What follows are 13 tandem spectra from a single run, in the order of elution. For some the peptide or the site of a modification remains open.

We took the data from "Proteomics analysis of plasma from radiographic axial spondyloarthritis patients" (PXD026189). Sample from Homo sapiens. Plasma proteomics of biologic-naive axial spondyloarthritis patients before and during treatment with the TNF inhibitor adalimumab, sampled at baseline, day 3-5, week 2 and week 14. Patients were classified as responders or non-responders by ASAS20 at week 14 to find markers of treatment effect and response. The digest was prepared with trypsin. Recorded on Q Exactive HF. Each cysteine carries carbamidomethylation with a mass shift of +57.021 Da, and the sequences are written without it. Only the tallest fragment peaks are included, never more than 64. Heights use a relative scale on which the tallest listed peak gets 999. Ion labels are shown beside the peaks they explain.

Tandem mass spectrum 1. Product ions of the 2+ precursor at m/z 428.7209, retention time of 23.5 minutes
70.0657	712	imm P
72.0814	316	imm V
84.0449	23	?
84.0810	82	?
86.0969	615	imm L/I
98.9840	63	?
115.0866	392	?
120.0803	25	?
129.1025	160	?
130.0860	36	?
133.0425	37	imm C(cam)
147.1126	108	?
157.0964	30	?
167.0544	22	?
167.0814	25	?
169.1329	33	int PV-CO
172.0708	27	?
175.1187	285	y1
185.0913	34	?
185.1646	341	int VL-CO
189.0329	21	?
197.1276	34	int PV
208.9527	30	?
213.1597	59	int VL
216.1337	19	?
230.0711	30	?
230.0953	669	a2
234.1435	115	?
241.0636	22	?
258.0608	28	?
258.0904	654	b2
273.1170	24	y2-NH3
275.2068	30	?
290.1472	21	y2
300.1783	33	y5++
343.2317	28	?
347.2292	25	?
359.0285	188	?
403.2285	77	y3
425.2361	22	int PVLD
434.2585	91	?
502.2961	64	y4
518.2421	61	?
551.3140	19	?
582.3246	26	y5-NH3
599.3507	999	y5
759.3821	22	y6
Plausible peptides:
1. PCPVLDR (99%)
Mods: only the fixed ones
Bond coverage: 6 of 6
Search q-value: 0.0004
Observed mass: 855.427 Da
Order not shown by the fragments: none

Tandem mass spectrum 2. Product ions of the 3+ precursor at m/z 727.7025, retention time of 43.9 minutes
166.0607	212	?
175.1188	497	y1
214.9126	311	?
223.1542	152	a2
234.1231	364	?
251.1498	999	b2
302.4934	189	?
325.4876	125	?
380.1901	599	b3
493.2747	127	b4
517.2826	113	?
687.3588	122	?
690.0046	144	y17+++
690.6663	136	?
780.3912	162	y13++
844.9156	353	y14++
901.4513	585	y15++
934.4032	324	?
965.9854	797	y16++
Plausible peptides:
1. LHELQ[+0.9840]EKLSPLGEEMRDR (85%)
Mods: deamidation on Q5
Bond coverage: 6 of 17
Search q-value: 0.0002
Observed mass: 2180.086 Da
Order not shown by the fragments: E6-D17

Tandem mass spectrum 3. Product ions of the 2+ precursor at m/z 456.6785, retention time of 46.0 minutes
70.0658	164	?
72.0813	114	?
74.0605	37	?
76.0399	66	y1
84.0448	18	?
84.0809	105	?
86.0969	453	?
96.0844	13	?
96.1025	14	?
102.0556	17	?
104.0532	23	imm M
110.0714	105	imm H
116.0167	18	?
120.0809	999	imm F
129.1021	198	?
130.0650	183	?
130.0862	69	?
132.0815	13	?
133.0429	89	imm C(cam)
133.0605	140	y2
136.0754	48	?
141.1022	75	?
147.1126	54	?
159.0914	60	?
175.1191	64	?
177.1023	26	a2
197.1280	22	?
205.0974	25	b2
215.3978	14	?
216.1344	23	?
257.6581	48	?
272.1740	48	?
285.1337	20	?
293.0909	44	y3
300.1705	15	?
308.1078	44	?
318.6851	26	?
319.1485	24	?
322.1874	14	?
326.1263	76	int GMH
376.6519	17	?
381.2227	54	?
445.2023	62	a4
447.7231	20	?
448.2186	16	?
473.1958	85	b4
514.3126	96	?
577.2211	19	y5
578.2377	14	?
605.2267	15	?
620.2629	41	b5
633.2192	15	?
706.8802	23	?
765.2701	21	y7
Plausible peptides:
1. FGMHFCGG (90%)
Mods: only the fixed ones
Bond coverage: 7 of 7
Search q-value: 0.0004
Observed mass: 911.342 Da
Order not shown by the fragments: none

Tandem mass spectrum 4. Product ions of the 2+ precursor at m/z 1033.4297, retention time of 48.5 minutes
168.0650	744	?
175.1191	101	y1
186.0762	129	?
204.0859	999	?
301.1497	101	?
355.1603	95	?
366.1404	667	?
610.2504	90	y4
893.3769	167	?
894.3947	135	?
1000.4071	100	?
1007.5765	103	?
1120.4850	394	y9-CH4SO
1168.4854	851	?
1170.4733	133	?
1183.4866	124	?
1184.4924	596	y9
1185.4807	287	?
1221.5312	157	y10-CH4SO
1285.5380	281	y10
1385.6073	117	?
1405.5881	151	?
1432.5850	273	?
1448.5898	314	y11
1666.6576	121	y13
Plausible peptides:
1. GGDVASMYTPNAQ[+0.9840]YCQM[+15.9949]R (50%)
2. GGDVASMYTPN[+0.9840]AQYCQM[+15.9949]R (30%)
3. GGDVASMYTPNAQYCQ[+0.9840]M[+15.9949]R (5%)
The doubt is over which residue is modified.
Observed mass: 2064.845 Da

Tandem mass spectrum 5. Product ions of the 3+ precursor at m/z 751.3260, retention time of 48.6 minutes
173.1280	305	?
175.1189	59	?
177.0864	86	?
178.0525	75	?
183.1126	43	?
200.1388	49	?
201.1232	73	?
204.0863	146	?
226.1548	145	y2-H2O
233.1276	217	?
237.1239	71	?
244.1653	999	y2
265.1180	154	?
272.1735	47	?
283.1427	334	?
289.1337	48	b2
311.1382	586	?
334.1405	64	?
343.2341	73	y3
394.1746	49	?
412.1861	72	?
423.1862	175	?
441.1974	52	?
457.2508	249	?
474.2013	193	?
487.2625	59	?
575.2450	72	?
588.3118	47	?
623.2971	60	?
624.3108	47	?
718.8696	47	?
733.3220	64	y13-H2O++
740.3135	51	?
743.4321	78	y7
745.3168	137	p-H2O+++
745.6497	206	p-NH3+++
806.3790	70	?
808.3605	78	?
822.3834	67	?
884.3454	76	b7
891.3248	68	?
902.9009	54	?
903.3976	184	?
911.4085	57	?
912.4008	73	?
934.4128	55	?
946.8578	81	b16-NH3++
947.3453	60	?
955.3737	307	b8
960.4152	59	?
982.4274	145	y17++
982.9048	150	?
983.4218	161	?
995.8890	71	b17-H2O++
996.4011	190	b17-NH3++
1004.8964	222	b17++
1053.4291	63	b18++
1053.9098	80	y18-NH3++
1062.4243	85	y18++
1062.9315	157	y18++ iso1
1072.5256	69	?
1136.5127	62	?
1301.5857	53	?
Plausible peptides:
1. KCSYTEDAQCIDGTIEVPK plus a potassium ion in place of a proton (+37.956 Da), site not determined (40%)
Observed mass: 2250.956 Da

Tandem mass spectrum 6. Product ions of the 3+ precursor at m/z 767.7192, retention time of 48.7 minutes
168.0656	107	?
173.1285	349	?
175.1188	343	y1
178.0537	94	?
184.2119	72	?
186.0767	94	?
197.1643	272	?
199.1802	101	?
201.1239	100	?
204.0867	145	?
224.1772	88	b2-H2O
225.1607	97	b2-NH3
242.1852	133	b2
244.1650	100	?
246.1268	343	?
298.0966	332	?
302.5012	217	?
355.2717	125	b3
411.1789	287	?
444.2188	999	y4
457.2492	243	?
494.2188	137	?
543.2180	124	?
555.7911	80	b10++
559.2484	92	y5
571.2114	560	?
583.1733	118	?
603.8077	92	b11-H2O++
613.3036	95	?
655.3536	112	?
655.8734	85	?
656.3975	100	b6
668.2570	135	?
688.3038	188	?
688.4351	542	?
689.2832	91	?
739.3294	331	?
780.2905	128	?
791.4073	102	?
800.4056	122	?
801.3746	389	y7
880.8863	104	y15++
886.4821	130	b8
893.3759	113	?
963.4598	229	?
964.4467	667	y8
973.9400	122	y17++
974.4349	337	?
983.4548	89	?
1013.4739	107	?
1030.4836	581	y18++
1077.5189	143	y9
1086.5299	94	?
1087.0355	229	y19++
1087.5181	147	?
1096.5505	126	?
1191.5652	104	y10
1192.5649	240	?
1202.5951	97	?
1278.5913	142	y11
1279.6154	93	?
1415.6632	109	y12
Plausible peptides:
1. KLISVDTEHSNIYLQ[+0.9840]N[+0.9840]GPDR (98%)
Mods: deamidation on Q15 and deamidation on N16
Bond coverage: 14 of 19
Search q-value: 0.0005
Observed mass: 2300.136 Da
Order not shown by the fragments: S4-V5, T7-E8, L14-Q15, G17-D19

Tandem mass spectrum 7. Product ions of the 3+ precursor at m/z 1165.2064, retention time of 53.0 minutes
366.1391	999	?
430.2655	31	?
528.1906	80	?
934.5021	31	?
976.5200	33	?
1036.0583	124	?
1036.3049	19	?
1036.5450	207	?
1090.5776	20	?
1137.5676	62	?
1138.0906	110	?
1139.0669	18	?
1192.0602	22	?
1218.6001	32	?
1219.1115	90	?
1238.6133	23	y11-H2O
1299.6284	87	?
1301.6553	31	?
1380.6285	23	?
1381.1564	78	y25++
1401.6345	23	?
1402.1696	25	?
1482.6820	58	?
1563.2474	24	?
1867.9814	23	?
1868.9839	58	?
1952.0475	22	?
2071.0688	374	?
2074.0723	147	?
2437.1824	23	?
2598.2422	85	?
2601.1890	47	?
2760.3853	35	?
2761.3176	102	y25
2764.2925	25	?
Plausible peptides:
1. DQMCPVVSFVSVPEKENSSDENINSLNSHTK selected as M+2 (35%)
Observed mass: 3492.597 Da (M+2 peak)

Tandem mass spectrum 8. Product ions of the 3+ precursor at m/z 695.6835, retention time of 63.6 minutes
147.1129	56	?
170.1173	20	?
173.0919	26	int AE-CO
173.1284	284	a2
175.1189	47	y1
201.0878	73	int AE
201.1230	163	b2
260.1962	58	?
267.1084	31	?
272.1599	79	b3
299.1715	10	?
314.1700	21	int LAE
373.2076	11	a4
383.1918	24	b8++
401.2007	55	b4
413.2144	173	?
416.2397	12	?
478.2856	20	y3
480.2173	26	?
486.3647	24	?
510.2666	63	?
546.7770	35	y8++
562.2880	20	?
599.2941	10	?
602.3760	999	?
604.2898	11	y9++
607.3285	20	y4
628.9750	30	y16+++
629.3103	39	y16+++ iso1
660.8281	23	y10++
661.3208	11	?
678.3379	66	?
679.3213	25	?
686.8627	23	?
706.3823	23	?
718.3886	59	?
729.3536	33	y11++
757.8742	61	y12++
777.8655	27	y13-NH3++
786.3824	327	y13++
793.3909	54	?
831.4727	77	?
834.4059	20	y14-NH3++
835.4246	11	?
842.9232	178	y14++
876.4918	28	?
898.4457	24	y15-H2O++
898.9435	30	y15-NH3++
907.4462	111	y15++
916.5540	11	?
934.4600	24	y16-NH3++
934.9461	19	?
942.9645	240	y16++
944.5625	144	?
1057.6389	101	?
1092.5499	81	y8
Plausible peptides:
1. SLAELGGHLDQ[+0.9840]QVEEFRR (50%)
2. SLAELGGHLDQQ[+0.9840]VEEFRR (45%)
The doubt is over which residue is modified.
Observed mass: 2084.029 Da

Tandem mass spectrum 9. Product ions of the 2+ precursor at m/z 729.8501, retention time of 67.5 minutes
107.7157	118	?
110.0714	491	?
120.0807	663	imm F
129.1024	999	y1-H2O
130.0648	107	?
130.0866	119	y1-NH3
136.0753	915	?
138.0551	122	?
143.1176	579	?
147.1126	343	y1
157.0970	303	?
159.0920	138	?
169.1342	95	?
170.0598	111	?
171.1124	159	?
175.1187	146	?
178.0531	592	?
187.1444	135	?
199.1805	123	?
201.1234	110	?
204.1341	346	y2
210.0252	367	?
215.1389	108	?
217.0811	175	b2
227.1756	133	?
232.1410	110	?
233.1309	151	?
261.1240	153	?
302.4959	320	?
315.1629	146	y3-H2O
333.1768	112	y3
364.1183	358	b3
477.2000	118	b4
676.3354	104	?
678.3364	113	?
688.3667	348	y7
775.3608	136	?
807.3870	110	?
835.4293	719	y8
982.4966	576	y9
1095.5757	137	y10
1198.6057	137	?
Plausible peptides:
1. SEM[+15.9949]LFFGNAIEGK (99%)
Mods: oxidation on M3
Bond coverage: 8 of 12
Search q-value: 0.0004
Observed mass: 1457.686 Da
Order not shown by the fragments: S1-E2, G7-I10

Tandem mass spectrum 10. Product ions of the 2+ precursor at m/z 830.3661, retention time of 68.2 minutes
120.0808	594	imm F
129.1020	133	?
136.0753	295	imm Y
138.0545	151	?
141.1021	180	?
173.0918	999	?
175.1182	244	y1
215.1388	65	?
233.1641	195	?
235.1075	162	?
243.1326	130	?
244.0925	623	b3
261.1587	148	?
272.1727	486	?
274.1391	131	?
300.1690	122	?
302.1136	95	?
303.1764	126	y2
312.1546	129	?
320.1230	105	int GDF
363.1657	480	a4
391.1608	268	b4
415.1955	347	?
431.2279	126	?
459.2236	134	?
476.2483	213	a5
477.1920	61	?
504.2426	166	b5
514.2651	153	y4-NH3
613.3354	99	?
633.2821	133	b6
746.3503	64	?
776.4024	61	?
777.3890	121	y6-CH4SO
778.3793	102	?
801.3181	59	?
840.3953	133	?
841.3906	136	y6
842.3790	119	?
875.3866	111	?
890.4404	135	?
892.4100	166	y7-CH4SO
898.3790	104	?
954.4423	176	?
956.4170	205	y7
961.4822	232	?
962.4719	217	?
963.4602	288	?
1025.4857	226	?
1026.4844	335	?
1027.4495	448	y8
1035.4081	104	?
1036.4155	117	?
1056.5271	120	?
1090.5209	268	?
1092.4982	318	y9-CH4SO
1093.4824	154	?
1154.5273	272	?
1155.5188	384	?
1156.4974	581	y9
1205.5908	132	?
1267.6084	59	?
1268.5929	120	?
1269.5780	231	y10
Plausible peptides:
1. AGDFLEAN[+0.9840]YM[+15.9949]N[+0.9840]LQR (75%)
2. AGDFLEAN[+0.9840]YM[+15.9949]NLQ[+0.9840]R (15%)
The doubt is over which residue is modified.
Observed mass: 1658.718 Da

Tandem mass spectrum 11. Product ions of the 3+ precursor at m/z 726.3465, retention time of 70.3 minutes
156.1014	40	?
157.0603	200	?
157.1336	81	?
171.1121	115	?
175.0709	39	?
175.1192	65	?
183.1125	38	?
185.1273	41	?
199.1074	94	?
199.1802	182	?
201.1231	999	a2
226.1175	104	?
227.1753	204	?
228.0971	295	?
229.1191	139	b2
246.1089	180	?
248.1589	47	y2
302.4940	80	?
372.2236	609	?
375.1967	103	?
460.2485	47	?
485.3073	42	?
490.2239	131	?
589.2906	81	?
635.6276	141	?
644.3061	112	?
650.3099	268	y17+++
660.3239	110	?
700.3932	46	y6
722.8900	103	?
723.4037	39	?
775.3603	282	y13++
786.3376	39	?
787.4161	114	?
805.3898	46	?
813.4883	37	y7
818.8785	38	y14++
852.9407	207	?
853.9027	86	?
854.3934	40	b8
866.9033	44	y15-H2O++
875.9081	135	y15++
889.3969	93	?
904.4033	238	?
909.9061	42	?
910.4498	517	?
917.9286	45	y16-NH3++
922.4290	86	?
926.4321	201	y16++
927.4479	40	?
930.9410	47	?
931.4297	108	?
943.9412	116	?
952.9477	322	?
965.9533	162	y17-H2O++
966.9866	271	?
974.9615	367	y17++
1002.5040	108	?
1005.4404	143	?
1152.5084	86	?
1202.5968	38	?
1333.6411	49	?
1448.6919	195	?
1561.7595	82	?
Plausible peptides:
1. DIPTNSPELEETLTHTITK plus a calcium ion in place of two protons (+37.947 Da), site not determined (90%)
Observed mass: 2176.018 Da

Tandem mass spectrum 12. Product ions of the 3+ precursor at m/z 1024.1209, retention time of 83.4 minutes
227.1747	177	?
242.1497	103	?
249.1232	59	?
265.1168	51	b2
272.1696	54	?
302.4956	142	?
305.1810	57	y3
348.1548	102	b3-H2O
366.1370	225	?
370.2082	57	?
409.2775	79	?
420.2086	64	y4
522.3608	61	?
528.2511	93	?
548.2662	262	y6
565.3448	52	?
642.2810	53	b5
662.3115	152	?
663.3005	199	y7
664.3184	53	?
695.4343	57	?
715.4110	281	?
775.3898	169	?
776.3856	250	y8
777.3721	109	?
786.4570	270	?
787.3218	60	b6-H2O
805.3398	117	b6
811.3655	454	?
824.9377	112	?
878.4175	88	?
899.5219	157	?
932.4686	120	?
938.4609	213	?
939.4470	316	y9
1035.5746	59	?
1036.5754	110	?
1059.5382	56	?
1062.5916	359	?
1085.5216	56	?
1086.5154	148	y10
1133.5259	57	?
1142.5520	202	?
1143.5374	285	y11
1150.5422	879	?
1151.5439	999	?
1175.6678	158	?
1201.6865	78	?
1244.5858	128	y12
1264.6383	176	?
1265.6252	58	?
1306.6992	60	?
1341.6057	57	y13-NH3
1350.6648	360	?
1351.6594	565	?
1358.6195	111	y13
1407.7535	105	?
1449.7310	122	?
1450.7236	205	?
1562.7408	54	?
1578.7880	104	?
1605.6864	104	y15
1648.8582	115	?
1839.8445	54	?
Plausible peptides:
1. YTTFEYPNTISFSCNTGFYLN[+0.9840]GADSAK selected as M+1 (85%)
Mods: deamidation on N21
Bond coverage: 14 of 26
Observed mass: 3069.341 Da (M+1 peak)
Order not shown by the fragments: Y1-T2, T3-E5, P7-F12, S13-C14, G22-A23, S25-K27

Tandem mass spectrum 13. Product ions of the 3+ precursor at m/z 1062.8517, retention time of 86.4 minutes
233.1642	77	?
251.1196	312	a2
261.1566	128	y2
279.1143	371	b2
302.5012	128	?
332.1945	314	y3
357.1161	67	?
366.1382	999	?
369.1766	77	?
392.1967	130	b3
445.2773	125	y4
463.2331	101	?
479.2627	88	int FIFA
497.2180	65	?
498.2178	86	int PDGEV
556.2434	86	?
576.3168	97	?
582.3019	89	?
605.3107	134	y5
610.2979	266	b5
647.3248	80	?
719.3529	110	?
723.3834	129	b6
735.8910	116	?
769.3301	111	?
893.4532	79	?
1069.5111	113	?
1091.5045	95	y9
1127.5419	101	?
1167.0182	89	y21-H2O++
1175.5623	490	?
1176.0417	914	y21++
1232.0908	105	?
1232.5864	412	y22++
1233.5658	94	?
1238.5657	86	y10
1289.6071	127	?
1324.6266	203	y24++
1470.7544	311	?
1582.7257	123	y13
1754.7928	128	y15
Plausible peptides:
1. MFIFAILPDGEVVGDSEKFEIEN[+0.9840]CLANK (55%)
Observed mass: 3185.533 Da